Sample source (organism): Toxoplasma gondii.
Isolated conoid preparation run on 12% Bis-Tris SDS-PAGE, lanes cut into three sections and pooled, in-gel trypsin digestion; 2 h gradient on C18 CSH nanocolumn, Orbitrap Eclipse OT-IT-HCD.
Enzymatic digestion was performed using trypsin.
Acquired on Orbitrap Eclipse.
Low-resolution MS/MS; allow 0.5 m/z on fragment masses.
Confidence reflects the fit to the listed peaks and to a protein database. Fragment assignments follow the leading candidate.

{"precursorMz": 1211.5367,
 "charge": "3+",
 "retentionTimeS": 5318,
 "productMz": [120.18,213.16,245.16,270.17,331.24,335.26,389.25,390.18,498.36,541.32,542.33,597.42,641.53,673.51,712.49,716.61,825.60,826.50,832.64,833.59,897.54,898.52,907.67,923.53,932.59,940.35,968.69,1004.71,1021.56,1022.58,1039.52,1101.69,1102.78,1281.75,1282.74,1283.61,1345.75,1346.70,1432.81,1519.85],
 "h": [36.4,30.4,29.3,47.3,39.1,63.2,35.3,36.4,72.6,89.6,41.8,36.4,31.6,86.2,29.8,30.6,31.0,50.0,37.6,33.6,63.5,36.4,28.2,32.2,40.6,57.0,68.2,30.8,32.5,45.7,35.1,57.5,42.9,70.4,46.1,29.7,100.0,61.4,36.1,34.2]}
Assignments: 335.26: y3 +STK | 498.36: y4 +Y | 597.42: y5 +V | 712.49: y6 +D | 826.50: y7 +N | 897.54: y8 +A | 1101.69: y10 +GF | 1345.75: y12 +PM[Oxidation] | 673.51: y12(2+) | 1432.81: y13 +S | 1519.85: y14 +S | 968.69: y18(2+) | 1039.52: b9 | 1021.56: b9-18 | 940.35: y17(2+) or b8 | 120.18: F immonium | 898.52: y8 iso1 | 1102.78: y10 iso1 | 1346.70: y12 iso1
Peptide call: YGFNENNTVTC[Carbamidomethyl]QIGVGPDFSSPM[Oxidation]GFANDVYSTK
Probability: 90%
Modifications: carbamidomethylation on C11 and oxidation on M23; Monoisotopic mass: 3631.5872 Da; Error: +0.3 ppm; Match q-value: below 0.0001; Taxon: Toxoplasma gondii; Precursor neutral mass: 3631.588 Da